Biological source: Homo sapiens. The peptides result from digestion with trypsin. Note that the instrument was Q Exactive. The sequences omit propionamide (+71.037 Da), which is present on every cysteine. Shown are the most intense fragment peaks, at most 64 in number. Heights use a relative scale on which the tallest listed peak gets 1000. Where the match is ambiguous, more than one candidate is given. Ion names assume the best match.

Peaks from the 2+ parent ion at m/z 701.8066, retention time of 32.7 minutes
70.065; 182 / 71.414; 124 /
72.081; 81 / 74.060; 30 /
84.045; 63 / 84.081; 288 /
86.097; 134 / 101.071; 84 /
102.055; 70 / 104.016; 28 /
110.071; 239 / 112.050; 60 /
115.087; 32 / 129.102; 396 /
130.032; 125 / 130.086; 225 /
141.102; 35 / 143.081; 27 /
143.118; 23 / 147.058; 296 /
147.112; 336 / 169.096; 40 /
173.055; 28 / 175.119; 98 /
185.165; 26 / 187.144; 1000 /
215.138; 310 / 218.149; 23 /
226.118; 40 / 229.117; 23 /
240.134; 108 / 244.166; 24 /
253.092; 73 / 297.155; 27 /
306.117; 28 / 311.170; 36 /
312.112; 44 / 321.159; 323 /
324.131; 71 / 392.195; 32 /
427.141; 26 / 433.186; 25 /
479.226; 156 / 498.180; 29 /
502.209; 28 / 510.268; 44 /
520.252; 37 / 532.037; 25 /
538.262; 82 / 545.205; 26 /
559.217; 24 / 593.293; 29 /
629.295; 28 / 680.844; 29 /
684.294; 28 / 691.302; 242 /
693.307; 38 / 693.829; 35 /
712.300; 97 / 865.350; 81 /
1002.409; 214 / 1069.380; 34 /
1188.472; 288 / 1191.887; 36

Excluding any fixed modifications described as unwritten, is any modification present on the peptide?
No modifications to list.

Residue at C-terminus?
Residue: lysine (K).

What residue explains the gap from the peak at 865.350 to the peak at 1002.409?
gap=137.059; residue=histidine (H); residue mass=137.059

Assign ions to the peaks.
187.144 [a2]; 129.102 [y1-18]; 147.112 [y1]; 321.159 [y2]; 215.138 [b2]; 1188.472 [y10]; 84.081 [K-17 immonium]; 691.302 [y6]; 110.071 [H immonium]; 130.086 [y1-17]; 1002.409 [y8]; 70.065 [P immonium]; 479.226 [y4]; 86.097 [L/I immonium]; 712.300 [b6]; 538.262 [b5]; 865.350 [y7]; 253.092 [DH internal]; 324.131 [ADH internal]; 312.112 [HC internal]; 510.268 [a5]; 520.252 [b5-18]; 392.195 [y3]; 74.060 [a1]; 427.141 [DHC internal]; 559.217 [y9(2+)]

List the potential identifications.
TIADHCPDSACK (prob. 99%)